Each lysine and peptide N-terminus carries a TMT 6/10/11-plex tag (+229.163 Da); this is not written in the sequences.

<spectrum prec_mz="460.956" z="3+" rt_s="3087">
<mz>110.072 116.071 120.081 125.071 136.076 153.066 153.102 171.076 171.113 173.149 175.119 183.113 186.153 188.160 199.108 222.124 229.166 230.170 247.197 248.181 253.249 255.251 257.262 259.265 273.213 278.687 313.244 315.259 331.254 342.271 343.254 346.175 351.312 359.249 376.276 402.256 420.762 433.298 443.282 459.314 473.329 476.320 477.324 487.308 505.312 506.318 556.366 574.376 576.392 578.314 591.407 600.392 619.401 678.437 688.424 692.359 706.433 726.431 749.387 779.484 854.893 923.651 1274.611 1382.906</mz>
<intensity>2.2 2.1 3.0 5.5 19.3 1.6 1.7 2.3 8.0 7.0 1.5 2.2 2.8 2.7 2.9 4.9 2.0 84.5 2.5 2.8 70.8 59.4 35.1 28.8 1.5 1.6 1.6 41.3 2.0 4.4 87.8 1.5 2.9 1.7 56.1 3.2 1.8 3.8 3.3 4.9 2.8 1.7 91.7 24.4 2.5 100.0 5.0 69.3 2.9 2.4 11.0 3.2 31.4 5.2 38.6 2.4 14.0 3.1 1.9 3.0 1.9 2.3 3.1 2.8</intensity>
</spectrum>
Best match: IYLSTPTK
Confidence: confident
Modified residues: only the fixed ones | Elemental formula: C59[13C]8H111N11[15N]2O17 | Monoisotopic mass: 1379.8430 Da | Source protein: glucose-6-phosphate 1-epimerase (KIW84_014049, A0A9D5GYM1) | Residues: 223-230 | Protein's organism: Pisum sativum | Precursor neutral mass: 1379.846 Da
Explained peaks: {"506.32": "b2", "477.32": "y2", "343.25": "b1", "230.17": "intact tag", "574.38": "y3", "376.28": "y1", "315.26": "a1", "688.42": "b4-H2O", "619.40": "b3", "136.08": "Imm-Y", "706.43": "b4", "591.41": "a3", "171.11": "int. TP-CO", "678.44": "a4", "556.37": "y3-H2O", "459.31": "y2-H2O", "199.11": "int. TP", "359.25": "y1-NH3", "278.69": "y3-H2O++"}

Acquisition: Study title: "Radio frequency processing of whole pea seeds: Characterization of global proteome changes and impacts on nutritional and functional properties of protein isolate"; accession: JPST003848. The sample was prepared from Lathyrus oleraceus subsp. oleraceus. The sample: material: seed protein isolate. Protein digestion was performed with trypsin. The instrument was Q Exactive.